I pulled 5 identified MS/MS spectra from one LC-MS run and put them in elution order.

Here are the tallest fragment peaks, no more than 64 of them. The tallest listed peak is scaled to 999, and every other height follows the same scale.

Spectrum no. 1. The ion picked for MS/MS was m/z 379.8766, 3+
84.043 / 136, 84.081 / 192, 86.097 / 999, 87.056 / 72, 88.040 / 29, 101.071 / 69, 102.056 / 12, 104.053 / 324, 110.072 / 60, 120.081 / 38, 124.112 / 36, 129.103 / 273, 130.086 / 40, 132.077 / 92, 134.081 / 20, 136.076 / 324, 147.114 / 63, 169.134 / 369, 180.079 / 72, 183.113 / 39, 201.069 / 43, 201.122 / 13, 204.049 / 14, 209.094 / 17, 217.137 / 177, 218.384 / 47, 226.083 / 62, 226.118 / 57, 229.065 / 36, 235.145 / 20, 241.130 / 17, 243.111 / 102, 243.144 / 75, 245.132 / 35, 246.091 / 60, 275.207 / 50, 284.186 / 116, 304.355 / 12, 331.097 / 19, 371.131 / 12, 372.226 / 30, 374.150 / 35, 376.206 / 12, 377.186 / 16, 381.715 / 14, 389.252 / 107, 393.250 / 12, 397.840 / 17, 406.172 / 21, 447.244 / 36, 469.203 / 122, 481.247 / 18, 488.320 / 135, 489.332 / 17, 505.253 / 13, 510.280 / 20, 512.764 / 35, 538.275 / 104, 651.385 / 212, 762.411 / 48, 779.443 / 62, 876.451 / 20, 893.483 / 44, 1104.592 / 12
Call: LMNQYVNKK - 0.99
Precursor mass error: +5.9 ppm
Source protein: Ras-related protein Rab-7a (RAB7A, P51149)
Identified fragments:
| m/z | ion |
|---|---|
| 147.114 | y1 |
| 275.207 | y2 |
| 389.252 | y3 |
| 488.320 | y4 |
| 651.385 | y5 |
| 779.443 | y6 |
| 893.483 | y7 |
| 447.244 | y7²⁺ |
| 512.764 | y8²⁺ |
| 245.132 | b2 |
| 129.103 | y1-H2O |
| 130.086 | y1-NH3 |
| 372.226 | y3-NH3 |
| 762.411 | y6-NH3 |
| 381.715 | y6-NH3²⁺ |
| 876.451 | y7-NH3 |
| 217.137 | a2 |
| 243.111 | int. NQ |
| 243.144 | int. NK |
| 246.091 | int. MN |
| 374.150 | int. MNQ |
| 406.172 | int. NQY |
| 84.043 | imm Q-NH3 |
| 84.081 | imm K-NH3 |
| 86.097 | imm L/I |
| 87.056 | imm N |
| 101.071 | imm Q |
| 104.053 | imm M |
| 136.076 | imm Y |

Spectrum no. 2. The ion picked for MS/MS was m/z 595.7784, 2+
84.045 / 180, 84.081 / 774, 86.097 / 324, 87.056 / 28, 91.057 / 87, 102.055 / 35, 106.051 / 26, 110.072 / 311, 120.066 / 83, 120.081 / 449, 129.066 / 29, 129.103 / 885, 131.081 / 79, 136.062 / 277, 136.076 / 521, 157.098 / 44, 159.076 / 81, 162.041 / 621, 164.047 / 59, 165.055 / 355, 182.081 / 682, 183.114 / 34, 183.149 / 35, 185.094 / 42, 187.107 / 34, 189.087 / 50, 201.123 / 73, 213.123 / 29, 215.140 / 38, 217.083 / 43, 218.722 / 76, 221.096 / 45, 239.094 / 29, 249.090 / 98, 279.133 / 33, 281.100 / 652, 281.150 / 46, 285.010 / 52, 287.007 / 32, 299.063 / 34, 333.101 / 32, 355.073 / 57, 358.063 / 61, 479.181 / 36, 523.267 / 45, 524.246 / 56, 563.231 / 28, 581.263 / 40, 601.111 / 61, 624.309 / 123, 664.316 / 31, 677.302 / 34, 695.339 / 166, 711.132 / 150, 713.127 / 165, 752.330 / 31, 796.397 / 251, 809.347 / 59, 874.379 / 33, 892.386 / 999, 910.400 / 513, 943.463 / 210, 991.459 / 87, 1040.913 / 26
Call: DTLGHGNGGTVY - 0.98
Precursor mass error: +4.9 ppm
Source protein: Dual specificity mitogen-activated protein kinase kinase 5 (MAP2K5, Q13163)
Identified fragments:
| m/z | ion |
|---|---|
| 182.081 | y1 |
| 281.150 | y2 |
| 217.083 | b2 |
| 524.246 | b5 |
| 581.263 | b6 |
| 752.330 | b8 |
| 809.347 | b9 |
| 910.400 | b10 |
| 677.302 | b7-H2O |
| 892.386 | b10-H2O |
| 991.459 | b11-H2O |
| 189.087 | a2 |
| 86.097 | imm L/I |
| 87.056 | imm N |
| 110.072 | imm H |
| 136.076 | imm Y |

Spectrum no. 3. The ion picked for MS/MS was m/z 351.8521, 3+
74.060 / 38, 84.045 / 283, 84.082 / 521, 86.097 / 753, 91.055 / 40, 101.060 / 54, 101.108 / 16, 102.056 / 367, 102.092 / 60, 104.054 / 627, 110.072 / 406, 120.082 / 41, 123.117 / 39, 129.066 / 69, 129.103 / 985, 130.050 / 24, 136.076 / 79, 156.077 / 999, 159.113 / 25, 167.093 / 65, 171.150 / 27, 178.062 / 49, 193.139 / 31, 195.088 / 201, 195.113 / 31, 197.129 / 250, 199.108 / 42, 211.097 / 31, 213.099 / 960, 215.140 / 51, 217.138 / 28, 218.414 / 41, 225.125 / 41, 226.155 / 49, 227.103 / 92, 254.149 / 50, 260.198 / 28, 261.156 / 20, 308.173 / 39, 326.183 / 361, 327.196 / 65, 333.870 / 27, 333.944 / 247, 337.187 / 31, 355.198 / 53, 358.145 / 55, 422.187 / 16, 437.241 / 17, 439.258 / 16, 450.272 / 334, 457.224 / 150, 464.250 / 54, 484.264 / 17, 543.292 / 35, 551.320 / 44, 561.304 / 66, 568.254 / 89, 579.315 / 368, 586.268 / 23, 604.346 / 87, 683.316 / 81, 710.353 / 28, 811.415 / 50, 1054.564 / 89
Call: EIKPEMIGH - 0.99
Precursor mass error: +1.9 ppm
Source protein: Small ribosomal subunit protein uS19 (RPS15, P62841)
Identified fragments:
| m/z | ion |
|---|---|
| 156.077 | y1 |
| 213.099 | y2 |
| 326.183 | y3 |
| 457.224 | y4 |
| 586.268 | y5 |
| 683.316 | y6 |
| 811.415 | y7 |
| 195.088 | y2-H2O |
| 308.173 | y3-H2O |
| 568.254 | y5-H2O |
| 225.125 | b2-H2O |
| 450.272 | b4-H2O |
| 579.315 | b5-H2O |
| 710.353 | b6-H2O |
| 102.056 | a1 |
| 215.140 | a2 |
| 199.108 | int. PE-CO |
| 226.155 | int. KP |
| 227.103 | int. PE |
| 337.187 | int. KPE-H2O |
| 355.198 | int. KPE |
| 358.145 | int. PEM |
| 84.045 | imm E-H2O |
| 84.082 | imm K-NH3 |
| 86.097 | imm L/I |
| 101.108 | imm K |
| 104.054 | imm M |
| 110.072 | imm H |

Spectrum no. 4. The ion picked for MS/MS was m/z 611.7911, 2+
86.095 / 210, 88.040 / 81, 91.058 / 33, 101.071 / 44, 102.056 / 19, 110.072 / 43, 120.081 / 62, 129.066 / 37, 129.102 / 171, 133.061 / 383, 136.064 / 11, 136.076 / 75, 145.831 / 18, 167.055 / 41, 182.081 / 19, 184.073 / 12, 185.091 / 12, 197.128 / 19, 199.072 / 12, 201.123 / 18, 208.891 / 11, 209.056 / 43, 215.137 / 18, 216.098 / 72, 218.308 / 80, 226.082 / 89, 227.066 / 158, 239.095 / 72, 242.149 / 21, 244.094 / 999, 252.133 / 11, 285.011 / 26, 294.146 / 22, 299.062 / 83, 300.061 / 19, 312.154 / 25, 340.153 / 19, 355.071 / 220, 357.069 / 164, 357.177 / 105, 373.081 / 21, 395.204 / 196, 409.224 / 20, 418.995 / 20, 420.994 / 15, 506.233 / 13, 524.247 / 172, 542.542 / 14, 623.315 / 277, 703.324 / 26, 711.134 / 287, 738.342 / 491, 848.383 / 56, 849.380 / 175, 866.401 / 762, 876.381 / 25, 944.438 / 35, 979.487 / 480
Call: DQIQDVEGRY - 0.99
Precursor mass error: +4.1 ppm
Source protein: Leucine-rich repeat flightless-interacting protein 2 (LRRFIP2, Q9Y608)
Identified fragments:
| m/z | ion |
|---|---|
| 182.081 | y1 |
| 395.204 | y3 |
| 524.247 | y4 |
| 623.315 | y5 |
| 738.342 | y6 |
| 866.401 | y7 |
| 979.487 | y8 |
| 244.094 | b2 |
| 357.177 | b3 |
| 506.233 | y4-H2O |
| 848.383 | y7-H2O |
| 849.380 | y7-NH3 |
| 226.082 | b2-H2O |
| 227.066 | b2-NH3 |
| 340.153 | b3-NH3 |
| 88.040 | a1 |
| 216.098 | a2 |
| 242.149 | int. QI |
| 86.095 | imm L/I |
| 101.071 | imm Q |
| 102.056 | imm E |
| 136.076 | imm Y |

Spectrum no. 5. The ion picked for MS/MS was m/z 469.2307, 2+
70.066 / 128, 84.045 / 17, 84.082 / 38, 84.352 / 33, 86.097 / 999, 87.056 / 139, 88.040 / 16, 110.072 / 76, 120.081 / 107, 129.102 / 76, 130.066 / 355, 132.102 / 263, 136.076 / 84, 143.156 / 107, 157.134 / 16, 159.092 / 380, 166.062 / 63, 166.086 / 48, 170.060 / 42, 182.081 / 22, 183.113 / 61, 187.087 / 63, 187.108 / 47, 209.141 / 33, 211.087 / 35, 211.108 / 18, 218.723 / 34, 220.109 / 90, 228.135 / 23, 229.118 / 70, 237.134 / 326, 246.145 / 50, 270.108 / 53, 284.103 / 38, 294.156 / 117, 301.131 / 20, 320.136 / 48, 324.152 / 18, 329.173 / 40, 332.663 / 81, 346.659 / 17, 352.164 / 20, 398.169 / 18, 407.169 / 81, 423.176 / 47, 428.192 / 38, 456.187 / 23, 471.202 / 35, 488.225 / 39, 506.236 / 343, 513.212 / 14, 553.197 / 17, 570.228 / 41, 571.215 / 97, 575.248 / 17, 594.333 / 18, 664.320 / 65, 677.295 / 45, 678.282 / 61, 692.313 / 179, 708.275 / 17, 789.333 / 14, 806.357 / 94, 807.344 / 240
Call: VHGPDWNL - 0.85
Precursor mass error: +1.6 ppm
Source protein: Neuroblast differentiation-associated protein AHNAK (AHNAK, Q09666)
Identified fragments:
| m/z | ion |
|---|---|
| 132.102 | y1 |
| 246.145 | y2 |
| 237.134 | b2 |
| 294.156 | b3 |
| 506.236 | b5 |
| 692.313 | b6 |
| 346.659 | b6²⁺ |
| 806.357 | b7 |
| 228.135 | y2-H2O |
| 229.118 | y2-NH3 |
| 488.225 | b5-H2O |
| 789.333 | b7-NH3 |
| 209.141 | a2 |
| 664.320 | a6 |
| 270.108 | int. GPD |
| 301.131 | int. WN |
| 407.169 | int. HGPD |
| 456.187 | int. GPDW |
| 513.212 | int. PDWN |
| 70.066 | imm P |
| 86.097 | imm L/I |
| 87.056 | imm N |
| 88.040 | imm D |
| 110.072 | imm H |
| 159.092 | imm W |

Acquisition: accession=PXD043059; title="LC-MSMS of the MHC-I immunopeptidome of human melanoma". The specimen is from Homo sapiens. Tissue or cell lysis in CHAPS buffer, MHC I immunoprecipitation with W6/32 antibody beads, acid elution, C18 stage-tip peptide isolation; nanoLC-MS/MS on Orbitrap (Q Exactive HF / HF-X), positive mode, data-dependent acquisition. These peptides were analyzed without prior protease digestion.